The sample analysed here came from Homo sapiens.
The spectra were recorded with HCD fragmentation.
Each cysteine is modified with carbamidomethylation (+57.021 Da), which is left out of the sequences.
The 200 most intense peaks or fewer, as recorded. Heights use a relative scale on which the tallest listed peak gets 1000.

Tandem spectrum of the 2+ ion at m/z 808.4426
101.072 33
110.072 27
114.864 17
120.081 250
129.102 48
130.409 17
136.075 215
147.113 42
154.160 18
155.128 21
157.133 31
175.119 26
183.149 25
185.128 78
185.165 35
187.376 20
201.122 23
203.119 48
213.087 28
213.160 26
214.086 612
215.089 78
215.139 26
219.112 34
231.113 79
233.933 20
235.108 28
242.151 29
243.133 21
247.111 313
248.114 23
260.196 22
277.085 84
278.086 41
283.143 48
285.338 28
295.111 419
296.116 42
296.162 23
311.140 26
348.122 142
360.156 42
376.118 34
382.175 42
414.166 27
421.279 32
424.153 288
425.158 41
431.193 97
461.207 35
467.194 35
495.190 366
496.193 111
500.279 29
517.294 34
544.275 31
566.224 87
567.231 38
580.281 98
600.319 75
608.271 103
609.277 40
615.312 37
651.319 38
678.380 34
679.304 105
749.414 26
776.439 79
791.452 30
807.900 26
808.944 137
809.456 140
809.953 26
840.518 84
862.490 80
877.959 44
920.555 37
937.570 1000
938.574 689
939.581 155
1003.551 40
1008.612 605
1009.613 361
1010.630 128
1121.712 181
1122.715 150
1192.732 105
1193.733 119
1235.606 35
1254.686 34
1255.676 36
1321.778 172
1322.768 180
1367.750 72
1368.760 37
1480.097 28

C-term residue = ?
It is lysine (K).

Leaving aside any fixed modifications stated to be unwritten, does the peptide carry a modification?
Yes, the following: oxidation on M2.

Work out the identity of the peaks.
immonium Q: 101.072
immonium F: 120.081
y1-H2O: 129.102
y1: 147.113
AI-CO internal: 157.133
AI internal: 185.128
EL-CO internal: 215.139
b2-CH4SO: 231.113
LQ internal: 242.151
EL internal: 243.133
y2: 260.196
M(ox)E internal: 277.085
b2: 295.111
b2 iso1: 296.116
M(ox)EA internal: 348.122
b3-CH4SO: 360.156
PPLL internal: 421.279
b3: 424.153
b3 iso1: 425.158
b4-CH4SO: 431.193
M(ox)EAI internal: 461.207
a4: 467.194
b4: 495.190
b4 iso1: 496.193
y4-NH3: 500.279
y4: 517.294
b5-CH4SO: 544.275
a5: 580.281
b5: 608.271
b5 iso1: 609.277
b6-CH4SO: 615.312
a6: 651.319
PPLLQE internal: 678.380
b6: 679.304
precursor-CH4SO++: 776.439
y7: 840.518
y8-NH3: 920.555
y8: 937.570
y8 iso1: 938.574
y8 iso2: 939.581
y9: 1008.612
y9 iso1: 1009.613
y10: 1121.712
y10 iso1: 1122.715
y11: 1192.732
y11 iso1: 1193.733
y12: 1321.778

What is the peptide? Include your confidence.
FM(ox)EAIAPPLLQELK
Reliability: 99%
Other contenders: none close

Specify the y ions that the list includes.
y1, y2, y4, y7, y8, y9, y10, y11 and y12.